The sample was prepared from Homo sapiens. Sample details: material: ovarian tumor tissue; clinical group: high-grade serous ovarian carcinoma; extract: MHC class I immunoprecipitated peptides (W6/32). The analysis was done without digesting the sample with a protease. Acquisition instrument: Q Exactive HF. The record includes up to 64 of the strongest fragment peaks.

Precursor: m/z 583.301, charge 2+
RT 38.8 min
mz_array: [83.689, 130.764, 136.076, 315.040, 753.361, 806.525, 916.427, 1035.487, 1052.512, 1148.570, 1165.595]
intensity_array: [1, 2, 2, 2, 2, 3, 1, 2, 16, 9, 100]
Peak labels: 753.361 = b6-NH3 | 916.427 = b7-NH3 | 1165.595 = prec | 136.076 = Y immonium
Shortlist:
1. REERAQYTL: low, 60%
Observed mass: 1164.587 Da